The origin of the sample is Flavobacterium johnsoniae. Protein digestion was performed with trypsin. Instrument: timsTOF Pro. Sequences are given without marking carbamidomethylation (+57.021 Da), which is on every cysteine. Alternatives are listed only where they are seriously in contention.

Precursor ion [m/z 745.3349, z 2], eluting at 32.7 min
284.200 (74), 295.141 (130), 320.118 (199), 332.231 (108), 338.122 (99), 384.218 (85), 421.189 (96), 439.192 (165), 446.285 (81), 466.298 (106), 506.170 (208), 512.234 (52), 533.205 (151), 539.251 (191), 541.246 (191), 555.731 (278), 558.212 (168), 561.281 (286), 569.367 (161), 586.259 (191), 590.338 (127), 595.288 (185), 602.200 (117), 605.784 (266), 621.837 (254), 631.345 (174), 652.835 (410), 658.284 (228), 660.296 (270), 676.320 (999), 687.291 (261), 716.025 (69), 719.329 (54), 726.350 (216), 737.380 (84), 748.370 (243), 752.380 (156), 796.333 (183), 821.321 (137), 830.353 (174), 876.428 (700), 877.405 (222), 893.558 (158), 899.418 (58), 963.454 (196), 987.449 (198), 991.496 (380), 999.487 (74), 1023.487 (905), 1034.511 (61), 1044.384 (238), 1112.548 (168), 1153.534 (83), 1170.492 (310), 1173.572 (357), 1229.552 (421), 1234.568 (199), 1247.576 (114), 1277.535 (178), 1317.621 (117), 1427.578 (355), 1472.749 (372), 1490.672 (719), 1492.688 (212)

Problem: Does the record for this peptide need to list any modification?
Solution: Modifications to report: none.

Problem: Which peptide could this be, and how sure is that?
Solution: GDFFFEADDNGKK
Probability: 0.98

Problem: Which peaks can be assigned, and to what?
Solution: 320.118 -> b3 | 332.231 -> y3 | 512.234 -> y9(2+) | 676.320 -> y6 | 796.333 -> b7-18 | 1023.487 -> y9 | 1044.384 -> b9 | 1153.534 -> y10-17 | 1317.621 -> y11

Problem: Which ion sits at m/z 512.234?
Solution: m/z 512.234 is y9(2+): the last 9 residues (FEADDNGKK), charge 2+.

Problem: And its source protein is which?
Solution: Aldo/keto reductase (Fjoh_4616, A5FAZ9), residues 96 to 108.

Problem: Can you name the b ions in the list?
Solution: b3 and b9.